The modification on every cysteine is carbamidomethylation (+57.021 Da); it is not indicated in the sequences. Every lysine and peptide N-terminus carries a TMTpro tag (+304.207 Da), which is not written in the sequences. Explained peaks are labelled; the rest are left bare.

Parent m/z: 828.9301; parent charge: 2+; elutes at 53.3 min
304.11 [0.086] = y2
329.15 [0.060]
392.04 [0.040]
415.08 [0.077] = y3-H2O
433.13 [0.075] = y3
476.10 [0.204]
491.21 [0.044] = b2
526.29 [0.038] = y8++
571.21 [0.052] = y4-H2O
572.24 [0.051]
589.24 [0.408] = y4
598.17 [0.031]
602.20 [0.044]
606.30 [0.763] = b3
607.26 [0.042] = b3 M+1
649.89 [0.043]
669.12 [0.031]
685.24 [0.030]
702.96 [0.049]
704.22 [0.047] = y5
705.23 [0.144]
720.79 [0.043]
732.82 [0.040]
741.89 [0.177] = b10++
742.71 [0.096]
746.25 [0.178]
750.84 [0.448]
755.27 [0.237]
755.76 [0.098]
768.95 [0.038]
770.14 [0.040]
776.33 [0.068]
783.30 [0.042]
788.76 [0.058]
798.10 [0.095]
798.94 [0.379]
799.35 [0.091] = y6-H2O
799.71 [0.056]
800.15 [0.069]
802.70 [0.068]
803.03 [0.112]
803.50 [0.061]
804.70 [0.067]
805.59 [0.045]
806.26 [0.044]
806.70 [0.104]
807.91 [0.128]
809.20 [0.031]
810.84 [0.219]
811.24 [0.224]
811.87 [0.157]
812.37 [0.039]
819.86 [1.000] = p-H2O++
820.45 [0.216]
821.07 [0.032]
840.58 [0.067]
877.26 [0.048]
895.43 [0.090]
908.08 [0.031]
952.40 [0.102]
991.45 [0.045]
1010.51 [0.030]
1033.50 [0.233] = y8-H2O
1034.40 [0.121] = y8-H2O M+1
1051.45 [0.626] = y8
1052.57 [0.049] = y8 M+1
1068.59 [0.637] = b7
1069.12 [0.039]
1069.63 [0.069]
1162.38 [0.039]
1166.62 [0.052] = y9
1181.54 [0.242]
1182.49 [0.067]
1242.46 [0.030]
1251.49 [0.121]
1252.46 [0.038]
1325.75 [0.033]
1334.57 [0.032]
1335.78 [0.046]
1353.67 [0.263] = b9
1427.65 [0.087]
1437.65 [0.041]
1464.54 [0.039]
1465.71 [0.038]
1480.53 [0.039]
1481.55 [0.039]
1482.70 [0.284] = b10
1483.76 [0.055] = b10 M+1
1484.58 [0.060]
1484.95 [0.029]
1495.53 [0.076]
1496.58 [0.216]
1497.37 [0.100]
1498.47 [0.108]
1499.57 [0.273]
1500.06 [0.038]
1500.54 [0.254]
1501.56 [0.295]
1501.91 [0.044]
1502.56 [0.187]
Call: SVDAYLDREER
Confidence: very strong, 99%
Other contenders: none in contention
Modified residues: only the fixed ones | Elemental formula: C64[13C]7H114N18[15N]2O25 | Theoretical neutral mass: 1655.8440 Da | Matched intensity: 41% | Bond coverage: 7 of 10 | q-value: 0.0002 | From protein: Exodeoxyribonuclease 7 large subunit (xseA, A0A291QFH6) | Location: 287-297 | Measured neutral mass: 1655.846 Da

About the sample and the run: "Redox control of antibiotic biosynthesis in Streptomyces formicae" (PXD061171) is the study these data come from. Organism: Streptomyces formicae. Sample details: material: whole-cell biomass; medium: SFM agar; time: 5 days growth. Protein cleavage by trypsin. MS2 spectra: CID, acquired on Orbitrap Eclipse. The fragment scans are low resolution (about ±0.5 m/z).